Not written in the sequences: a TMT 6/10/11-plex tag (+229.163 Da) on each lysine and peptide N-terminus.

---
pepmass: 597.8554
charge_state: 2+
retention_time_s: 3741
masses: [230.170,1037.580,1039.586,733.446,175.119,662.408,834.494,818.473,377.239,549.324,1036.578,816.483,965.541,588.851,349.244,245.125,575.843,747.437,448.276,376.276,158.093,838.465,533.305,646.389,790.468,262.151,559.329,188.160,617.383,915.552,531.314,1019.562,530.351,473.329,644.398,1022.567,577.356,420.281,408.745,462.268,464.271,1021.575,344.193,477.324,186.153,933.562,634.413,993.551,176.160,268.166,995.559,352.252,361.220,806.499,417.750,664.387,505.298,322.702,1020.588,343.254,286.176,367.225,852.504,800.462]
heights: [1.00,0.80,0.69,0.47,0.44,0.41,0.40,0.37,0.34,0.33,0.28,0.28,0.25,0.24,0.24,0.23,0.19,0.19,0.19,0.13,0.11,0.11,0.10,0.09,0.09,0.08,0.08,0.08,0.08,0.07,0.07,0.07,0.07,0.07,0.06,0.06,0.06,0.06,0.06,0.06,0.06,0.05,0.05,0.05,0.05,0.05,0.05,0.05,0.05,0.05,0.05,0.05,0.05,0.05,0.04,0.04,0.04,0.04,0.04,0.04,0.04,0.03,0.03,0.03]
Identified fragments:
y1-NH3: 158.093
y1: 175.119
intact tag: 230.170
y2-NH3: 245.125
y2: 262.151
int. ATL-H2O: 268.166
int. ATL: 286.176
y3-NH3: 344.193
a1: 349.244
y3: 361.220
b1: 377.239
a2: 420.281
b2: 448.276
y4: 462.268
b3-H2O: 531.314
y5: 533.305
b3: 549.324
p-H2O²⁺: 588.851
a4: 634.413
b4-H2O: 644.398
y6: 646.389
b4: 662.408
b5: 733.446
y7: 747.437
y8-H2O: 800.462
a6: 806.499
b6-H2O: 816.483
y8: 818.473
b6: 834.494
b7-H2O: 915.552
b7: 933.562
b8: 1020.588
Top candidate: FATLATVSR
Certainty: 0.99
Molecular formula: C51[13C]4H92N13[15N]O15
Calculated monoisotopic mass: 1193.6971 Da
Precursor mass error: -0.7 ppm
Matched intensity: 62%
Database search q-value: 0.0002
Source protein: Dynein heavy chain, cytoplasmic (Dhc64C, P37276)
Position in protein: 2336-2344
Species: Drosophila melanogaster
Neutral mass: 1193.696 Da
Order not fixed by the main ion series: none

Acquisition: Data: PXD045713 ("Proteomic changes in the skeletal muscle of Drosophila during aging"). The sample material stems from Drosophila melanogaster. Conditions of this sample: run type: fraction series; strain: w1118; material: thorax (skeletal muscle), male; mixed conditions: age 1 week and 8 weeks; fraction: 12. The digest was prepared with trypsin. How were the spectra acquired? On Orbitrap Fusion, using HCD.